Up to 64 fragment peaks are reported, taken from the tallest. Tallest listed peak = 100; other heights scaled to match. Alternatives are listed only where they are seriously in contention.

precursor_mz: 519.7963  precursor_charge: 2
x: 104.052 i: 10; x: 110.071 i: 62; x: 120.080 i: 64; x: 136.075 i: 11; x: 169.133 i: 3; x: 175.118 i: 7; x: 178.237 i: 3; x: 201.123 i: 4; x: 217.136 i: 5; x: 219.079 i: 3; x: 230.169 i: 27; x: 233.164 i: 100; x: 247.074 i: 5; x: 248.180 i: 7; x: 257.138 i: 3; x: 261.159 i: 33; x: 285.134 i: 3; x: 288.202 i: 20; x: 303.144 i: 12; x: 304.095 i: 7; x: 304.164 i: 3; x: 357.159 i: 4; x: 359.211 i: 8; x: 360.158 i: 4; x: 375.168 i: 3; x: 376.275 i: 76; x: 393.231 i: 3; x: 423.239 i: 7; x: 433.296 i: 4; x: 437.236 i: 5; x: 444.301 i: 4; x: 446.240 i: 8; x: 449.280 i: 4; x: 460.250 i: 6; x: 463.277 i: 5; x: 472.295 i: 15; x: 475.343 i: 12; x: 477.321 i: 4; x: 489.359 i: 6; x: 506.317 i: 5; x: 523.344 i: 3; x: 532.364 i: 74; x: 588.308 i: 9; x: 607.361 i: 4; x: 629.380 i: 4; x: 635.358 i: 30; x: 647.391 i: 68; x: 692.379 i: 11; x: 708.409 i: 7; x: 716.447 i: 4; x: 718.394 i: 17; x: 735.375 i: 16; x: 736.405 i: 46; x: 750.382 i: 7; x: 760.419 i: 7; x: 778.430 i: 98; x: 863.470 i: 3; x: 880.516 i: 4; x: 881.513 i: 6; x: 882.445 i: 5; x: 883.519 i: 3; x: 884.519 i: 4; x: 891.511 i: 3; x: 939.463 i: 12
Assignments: {"376.275": "y1+ +K(+229.16)", "475.343": "y2+ +V", "532.364": "y3+ +G", "647.391": "y4+ +D", "778.430": "y5+ +M", "891.511": "y6+ +I", "261.159": "b2+ +FI", "629.380": "y4-H2O+", "760.419": "y5-H2O+", "233.164": "a2+", "219.079": "int. MD-CO", "247.074": "int. MD", "304.095": "int. MDG", "360.158": "int. IMD", "104.052": "imm. M", "120.080": "imm. F", "230.169": "tag ion"}
Top candidate: FIMDGVK(+229.16) (99%)
PTMs: a TMT 6/10/11-plex tag on K7; Monoisotopic mass: 1037.5782 Da; Precursor error: -0.2 ppm; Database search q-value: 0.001; Protein: Complement C3 (C3, A0ABI8ASK7); Measured neutral mass: 1037.578 Da; Residues whose order the peaks leave open: none

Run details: In terms of species, the sample is from Felis catus. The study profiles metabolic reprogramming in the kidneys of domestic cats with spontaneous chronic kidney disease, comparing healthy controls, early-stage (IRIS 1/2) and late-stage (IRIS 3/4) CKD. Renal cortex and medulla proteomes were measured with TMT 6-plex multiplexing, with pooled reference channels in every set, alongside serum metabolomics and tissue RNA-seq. enzyme=trypsin. Instrument used: Orbitrap Fusion Lumos.